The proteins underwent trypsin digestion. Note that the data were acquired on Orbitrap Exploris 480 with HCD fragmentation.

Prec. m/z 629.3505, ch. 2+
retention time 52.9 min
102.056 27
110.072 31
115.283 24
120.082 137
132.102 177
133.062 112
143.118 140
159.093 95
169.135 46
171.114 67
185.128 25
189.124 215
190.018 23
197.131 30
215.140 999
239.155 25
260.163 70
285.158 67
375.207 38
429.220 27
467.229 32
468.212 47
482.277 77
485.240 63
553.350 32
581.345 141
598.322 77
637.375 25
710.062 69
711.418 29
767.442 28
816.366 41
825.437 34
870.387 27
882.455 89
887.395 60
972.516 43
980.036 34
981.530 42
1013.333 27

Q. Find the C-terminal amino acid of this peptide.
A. Valine, written V.

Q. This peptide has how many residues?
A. A total of 12 residues.

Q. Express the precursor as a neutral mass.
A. Computed: 1256.686 Da. Method: (m/z − 1.00728) × 2.

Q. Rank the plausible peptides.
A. NGLEAILNFAPV, very strong, 99%

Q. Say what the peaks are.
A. {"imm. E": 102.06, "imm. F": 120.08, "internal GL-CO": 143.12, "internal GL": 171.11, "internal AI": 185.13, "y2-H2O+": 197.13, "y2+": 215.14, "b3+": 285.16, "internal LNF": 375.21, "b5-H2O+": 467.23, "b5-NH3+": 468.21, "b5+": 485.24, "b6+": 598.32, "b7+": 711.42, "b8+": 825.44, "b9+": 972.52}

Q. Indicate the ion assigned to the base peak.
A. Identity of m/z 215.140: y2+ - the last 2 residues (PV), charge 1+.

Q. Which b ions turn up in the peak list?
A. b3, b5, b6, b7, b8 and b9.